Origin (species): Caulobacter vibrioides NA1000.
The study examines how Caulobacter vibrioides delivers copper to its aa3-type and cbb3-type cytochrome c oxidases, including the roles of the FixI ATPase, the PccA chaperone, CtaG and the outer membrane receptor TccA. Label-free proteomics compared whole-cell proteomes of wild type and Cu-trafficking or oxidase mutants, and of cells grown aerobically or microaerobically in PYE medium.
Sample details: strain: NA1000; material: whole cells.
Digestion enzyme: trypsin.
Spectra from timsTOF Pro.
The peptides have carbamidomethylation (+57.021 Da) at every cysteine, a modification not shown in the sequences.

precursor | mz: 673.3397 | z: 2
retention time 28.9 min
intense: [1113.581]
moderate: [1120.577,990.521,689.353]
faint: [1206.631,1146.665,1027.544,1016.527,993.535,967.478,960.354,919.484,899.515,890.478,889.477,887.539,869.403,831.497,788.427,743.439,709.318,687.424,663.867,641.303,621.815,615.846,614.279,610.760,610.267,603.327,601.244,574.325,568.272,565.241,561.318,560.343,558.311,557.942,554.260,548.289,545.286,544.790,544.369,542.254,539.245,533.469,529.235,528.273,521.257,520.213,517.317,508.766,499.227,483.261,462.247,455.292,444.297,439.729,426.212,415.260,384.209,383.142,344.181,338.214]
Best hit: TMPPGSTADELVK
Certainty: 90%
Modifications: none
Calculated monoisotopic mass: 1344.6595 Da
Precursor error: +4.0 ppm
Matched intensity: 36%
Protein: Uncharacterized protein (CCNA_00318, A0A0H3C499)
Protein's organism: Caulobacter vibrioides
Measured neutral mass: 1344.665 Da
Marked peaks:
y(10)(2+)	508.766
y(11)-H2O(2+)	548.289
y(5)	603.327
y(9)	919.484
y(10)	1016.527
y(11)	1113.581
Likely co-fragmented peptide: LIETTVEVNTAR [z=2] - b(5) 558.311, y(7) 788.427, y(8) 889.477, y(9) 990.521